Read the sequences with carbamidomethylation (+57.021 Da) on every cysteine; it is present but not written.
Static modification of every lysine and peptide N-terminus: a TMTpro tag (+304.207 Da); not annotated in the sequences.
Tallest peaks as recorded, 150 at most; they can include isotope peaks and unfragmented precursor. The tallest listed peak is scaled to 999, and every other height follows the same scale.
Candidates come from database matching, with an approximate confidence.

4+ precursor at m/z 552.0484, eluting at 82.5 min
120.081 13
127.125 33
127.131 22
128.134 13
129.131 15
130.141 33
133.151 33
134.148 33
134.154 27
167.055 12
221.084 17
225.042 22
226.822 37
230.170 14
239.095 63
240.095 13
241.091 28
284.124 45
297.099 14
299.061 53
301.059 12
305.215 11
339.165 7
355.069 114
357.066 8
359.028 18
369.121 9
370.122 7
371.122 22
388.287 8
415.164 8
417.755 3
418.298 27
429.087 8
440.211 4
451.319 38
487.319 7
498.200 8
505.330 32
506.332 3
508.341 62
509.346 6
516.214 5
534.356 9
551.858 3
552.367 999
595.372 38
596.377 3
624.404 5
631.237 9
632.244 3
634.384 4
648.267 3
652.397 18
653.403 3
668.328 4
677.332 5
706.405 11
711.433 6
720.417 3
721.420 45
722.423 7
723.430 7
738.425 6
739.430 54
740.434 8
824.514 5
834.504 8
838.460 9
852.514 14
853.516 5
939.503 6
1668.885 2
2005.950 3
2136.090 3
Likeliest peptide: LSFSLPADMTDQSGK (very high)
PTMs: only the fixed ones
Theoretical neutral mass: 2204.1644 Da
Precursor error: +0.0 ppm
Measured neutral mass: 2204.164 Da
Residues whose order the peaks leave open: P6-M9, D11-Q12
Peak labels: [(508.34, "y2"), (739.43, "b4"), (721.42, "b4-H2O"), (284.12, "internal-PAD"), (595.37, "y3"), (451.32, "y1"), (127.13, "reporter"), (134.15, "reporter"), (130.14, "reporter"), (133.15, "reporter"), (505.33, "b2"), (418.30, "b1"), (134.15, "reporter"), (127.13, "reporter"), (652.40, "b3"), (129.13, "reporter"), (852.51, "b5"), (120.08, "Imm-F"), (128.13, "reporter"), (706.41, "y4-NH3"), (305.22, "intact tag"), (838.46, "y5"), (631.24, "internal-PADMTD"), (740.43, "b4 iso1"), (834.50, "b5-H2O"), (415.16, "internal-PADM"), (722.42, "b4-H2O iso1"), (487.32, "b2-H2O"), (509.35, "y2 iso1"), (939.50, "y6"), (711.43, "a4"), (516.21, "internal-PADMT"), (853.52, "b5 iso1"), (824.51, "a5"), (677.33, "y10++"), (624.40, "a3"), (634.38, "b3-H2O"), (668.33, "y10-H2O++"), (653.40, "b3 iso1"), (596.38, "y3 iso1"), (632.24, "internal-PADMTD iso1"), (506.33, "b2 iso1")]

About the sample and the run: Protein cleavage by trypsin. Recorded on Orbitrap Fusion Lumos.